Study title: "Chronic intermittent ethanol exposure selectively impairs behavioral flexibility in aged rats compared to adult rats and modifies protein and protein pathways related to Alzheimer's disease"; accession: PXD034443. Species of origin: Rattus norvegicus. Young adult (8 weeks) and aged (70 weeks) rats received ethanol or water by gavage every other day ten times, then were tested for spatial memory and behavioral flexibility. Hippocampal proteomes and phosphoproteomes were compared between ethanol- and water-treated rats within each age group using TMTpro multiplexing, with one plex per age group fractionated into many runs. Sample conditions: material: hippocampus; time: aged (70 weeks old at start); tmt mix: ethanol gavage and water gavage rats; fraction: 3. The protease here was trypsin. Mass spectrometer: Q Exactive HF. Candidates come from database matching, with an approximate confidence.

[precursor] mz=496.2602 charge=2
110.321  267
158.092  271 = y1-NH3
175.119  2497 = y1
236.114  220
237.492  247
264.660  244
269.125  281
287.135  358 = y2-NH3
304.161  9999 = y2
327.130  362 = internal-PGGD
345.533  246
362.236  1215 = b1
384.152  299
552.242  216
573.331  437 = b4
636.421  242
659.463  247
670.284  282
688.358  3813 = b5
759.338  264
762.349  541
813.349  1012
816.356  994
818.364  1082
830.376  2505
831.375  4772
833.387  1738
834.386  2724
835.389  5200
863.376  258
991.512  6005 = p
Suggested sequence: [TMTpro]-GPGGDER
Match confidence: 0.70
Neutral mass: 990.506 Da